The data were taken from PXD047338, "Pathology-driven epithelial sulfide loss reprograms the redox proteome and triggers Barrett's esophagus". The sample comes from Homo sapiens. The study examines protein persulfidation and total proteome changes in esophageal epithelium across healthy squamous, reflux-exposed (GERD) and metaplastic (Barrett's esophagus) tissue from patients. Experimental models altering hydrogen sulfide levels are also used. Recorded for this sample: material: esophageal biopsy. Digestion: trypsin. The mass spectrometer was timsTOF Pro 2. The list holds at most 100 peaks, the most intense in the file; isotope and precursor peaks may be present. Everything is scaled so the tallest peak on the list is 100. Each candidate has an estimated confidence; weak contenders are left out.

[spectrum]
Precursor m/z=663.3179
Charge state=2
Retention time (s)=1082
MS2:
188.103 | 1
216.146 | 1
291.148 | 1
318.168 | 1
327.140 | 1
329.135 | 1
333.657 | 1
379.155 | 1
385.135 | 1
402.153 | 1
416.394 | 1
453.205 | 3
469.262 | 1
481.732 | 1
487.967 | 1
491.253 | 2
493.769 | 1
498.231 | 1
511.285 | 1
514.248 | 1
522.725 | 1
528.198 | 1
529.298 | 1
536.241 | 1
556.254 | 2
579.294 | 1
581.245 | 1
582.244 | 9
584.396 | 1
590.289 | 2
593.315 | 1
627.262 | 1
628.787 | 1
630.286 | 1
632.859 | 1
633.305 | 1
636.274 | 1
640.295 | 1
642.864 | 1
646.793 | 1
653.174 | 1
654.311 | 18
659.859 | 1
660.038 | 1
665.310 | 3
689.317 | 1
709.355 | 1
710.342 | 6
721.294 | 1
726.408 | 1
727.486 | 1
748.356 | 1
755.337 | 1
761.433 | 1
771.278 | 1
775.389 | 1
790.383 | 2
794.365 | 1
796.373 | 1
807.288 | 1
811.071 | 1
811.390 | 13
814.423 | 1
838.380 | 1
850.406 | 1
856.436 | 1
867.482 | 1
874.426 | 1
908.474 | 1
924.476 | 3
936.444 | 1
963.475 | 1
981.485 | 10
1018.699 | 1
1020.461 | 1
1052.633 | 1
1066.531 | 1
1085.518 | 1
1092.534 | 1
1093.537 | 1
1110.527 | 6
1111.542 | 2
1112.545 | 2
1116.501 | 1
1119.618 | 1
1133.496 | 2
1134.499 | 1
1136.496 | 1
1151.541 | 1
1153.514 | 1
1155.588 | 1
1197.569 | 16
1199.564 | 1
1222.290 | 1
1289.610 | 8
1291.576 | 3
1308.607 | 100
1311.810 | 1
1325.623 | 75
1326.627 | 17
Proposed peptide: QSEGLTKEYDR (99%)
Modified residues: none
Molecular formula: C55H88N16O22
Precursor error: -3.5 ppm
Matched intensity: 52%
Bonds covered: 8 of 10
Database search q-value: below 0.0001
Protein match: B-cell receptor-associated protein 31 (BCAP31, P51572)
Residues: 215-225
Residues whose order the peaks leave open: Y9-R11
Matched peaks:
- 188.103: a2
- 385.135: b4-NH3
- 402.153: b4
- 453.205: y3
- 491.253: y8(2+)
- 582.244: y4
- 590.289: y10-H2O(2+)
- 654.311: p-H2O(2+)
- 710.342: y5
- 794.365: y6-NH3
- 811.390: y6
- 924.476: y7
- 963.475: y8-H2O
- 981.485: y8
- 1092.534: y9-H2O
- 1093.537: y9-H2O M+1
- 1110.527: y9
- 1133.496: b10-H2O
- 1134.499: b10-H2O M+1
- 1197.569: y10
- 1325.623: p
- 1326.627: p M+1